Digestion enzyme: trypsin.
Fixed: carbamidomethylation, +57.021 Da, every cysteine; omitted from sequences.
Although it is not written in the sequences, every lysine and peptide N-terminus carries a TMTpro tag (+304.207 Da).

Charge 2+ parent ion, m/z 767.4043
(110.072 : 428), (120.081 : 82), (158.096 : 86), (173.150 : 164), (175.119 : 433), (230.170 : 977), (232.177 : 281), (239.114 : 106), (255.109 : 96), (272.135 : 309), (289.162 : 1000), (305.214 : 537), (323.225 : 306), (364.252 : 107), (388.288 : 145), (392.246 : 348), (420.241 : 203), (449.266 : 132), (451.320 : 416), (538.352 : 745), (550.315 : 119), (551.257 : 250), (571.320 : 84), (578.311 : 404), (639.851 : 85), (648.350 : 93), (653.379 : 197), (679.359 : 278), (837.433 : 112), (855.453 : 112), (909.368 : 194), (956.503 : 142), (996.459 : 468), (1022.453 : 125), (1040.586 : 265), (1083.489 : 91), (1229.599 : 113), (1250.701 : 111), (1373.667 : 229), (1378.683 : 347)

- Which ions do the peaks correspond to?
  451.320 (y1+); 538.352 (y2+); 653.379 (y3+); 855.453 (y4+); 956.503 (y5+); 392.246 (b1+); 449.266 (b2+); 578.311 (b3+); 679.359 (b4+); 996.459 (b6+); 1083.489 (b7+); 364.252 (a1+); 550.315 (a3+); 305.214 (whole tag)

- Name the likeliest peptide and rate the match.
  SGETW[+15.9949]DSK (good, 90%)

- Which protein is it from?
  Dipeptidyl peptidase 3 (DPP3, Q9NY33), residues 491 to 498.

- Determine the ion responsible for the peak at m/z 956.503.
  mz=956.503; ion=y5+; description=the last 5 residues (TWDSK), charge 1+